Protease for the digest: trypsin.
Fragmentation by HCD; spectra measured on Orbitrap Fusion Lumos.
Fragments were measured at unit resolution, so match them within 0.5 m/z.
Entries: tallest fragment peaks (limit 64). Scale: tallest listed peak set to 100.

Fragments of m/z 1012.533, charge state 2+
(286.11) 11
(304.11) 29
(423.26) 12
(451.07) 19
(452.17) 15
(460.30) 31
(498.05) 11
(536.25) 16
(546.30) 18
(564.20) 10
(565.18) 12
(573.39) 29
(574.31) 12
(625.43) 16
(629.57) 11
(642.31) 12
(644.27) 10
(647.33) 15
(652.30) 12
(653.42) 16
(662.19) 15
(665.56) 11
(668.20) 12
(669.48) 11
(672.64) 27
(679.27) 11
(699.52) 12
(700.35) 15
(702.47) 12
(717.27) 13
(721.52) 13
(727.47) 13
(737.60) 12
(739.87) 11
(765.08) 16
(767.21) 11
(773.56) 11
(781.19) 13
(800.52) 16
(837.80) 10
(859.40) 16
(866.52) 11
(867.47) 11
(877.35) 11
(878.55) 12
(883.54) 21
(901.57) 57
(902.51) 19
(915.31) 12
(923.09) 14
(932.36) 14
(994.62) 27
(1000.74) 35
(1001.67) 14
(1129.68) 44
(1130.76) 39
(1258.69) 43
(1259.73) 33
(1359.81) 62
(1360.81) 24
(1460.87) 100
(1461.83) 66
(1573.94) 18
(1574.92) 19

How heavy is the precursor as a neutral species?
A neutral mass of 2023.051 Da follows from (m/z − 1.00728) × 2.

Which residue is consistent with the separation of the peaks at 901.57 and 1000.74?
Gap of 99.17 observed, consistent with residue mass 99.07 for valine (V).

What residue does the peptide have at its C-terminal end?
R, that is, arginine.

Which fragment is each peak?
460.30 → y4+
573.39 → y5+
800.52 → y7+
901.57 → y8+
1000.74 → y9+
1129.68 → y10+
1258.69 → y11+
1359.81 → y12+
1460.87 → y13+
1573.94 → y14+
304.11 → b3+
451.07 → b4+
564.20 → b5+
883.54 → y8-H2O+
286.11 → b3-H2O+
546.30 → b5-H2O+
647.33 → b6-H2O+
877.35 → b8-H2O+
423.26 → a4+
536.25 → a5+
574.31 → y5+ isotope
902.51 → y8+ isotope
1001.67 → y9+ isotope
1130.76 → y10+ isotope
1259.73 → y11+ isotope
1360.81 → y12+ isotope
1461.83 → y13+ isotope
1574.92 → y14+ isotope

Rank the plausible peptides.
1. STDFLTTEEVTQVITAIR [99%]

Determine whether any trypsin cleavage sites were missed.
It has none.

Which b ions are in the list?
b3, b4 and b5.

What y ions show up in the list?
y4, y5, y7, y8, y9, y10, y11, y12, y13 and y14.